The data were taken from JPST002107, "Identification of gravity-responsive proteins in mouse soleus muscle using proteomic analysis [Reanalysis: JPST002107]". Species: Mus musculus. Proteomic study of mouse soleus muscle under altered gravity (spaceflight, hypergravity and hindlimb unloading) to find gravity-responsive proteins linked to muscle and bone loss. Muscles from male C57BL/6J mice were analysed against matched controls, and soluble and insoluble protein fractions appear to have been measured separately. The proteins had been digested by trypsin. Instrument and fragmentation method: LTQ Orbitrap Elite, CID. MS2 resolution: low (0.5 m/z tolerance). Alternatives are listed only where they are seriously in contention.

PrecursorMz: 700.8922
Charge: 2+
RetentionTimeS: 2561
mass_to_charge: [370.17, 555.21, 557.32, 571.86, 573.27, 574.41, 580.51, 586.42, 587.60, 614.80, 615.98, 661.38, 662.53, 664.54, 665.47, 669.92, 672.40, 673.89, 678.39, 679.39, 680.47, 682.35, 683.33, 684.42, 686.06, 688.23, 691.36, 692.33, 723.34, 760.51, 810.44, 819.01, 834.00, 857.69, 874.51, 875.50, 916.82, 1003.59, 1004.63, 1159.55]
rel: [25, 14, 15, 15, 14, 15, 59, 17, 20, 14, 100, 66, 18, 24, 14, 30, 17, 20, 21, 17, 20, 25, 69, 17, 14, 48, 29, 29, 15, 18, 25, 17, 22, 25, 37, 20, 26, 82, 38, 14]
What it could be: {"GLAGVENVSELK[Carbamidomethyl]K": "uncertain, 45%", "GLAGVENVSE[Carbamidomethyl]LKK": "outside chance, 25%"}
The doubt is over which residue is modified.
Precursor neutral mass: 1399.770 Da
Assigned peaks for the first candidate:
370.17 → a5+
557.32 → y4-NH3+
574.41 → y4+
580.51 → y10++
615.98 → y11++
661.38 → y5+
662.53 → y5+ M+1
672.40 → y12++
723.34 → b8-NH3+
760.51 → y6+
810.44 → b9-NH3+
874.51 → y7+
875.50 → y7+ M+1
1003.59 → y8+
1004.63 → y8+ M+1
1159.55 → y10+